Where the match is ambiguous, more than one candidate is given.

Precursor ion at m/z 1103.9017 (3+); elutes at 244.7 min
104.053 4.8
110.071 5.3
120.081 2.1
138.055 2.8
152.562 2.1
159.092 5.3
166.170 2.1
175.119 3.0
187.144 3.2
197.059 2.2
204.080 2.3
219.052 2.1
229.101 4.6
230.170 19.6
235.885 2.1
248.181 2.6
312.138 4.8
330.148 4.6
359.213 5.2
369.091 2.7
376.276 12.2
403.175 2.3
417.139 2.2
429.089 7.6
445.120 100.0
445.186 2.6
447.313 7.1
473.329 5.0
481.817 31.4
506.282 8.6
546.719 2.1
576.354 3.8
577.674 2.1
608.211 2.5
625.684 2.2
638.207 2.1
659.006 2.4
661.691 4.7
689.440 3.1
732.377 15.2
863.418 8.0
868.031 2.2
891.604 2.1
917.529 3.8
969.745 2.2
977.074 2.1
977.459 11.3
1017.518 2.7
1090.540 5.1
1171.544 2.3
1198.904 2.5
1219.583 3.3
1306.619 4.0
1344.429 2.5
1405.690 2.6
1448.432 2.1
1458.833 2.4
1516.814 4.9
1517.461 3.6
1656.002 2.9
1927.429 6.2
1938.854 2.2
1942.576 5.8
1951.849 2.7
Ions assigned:
376.276 y1
447.313 y2
576.354 y3
689.440 y4
917.529 y7
359.213 b1
506.282 b2
732.377 b4
863.418 b5
977.459 b6
1090.540 b7
1219.583 b8
1306.619 b9
1405.690 b10
312.138 int. TPM-H2O
330.148 int. TPM
104.053 immonium M
120.081 immonium F
230.170 cleaved tag
Candidates:
1. [TMT6plex]-EFPEMNLESVTPMTLTTLEGGNLEAK[TMT6plex]: secure
Explained intensity: 33%
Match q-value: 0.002
Species: Homo sapiens
Precursor neutral mass: 3308.683 Da

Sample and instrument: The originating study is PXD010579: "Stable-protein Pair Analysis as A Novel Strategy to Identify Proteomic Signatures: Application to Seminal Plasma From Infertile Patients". The sample analysed here came from Homo sapiens. Experimental condition: material: seminal plasma. Digest: trypsin. Acquisition: HCD on LTQ Orbitrap Velos.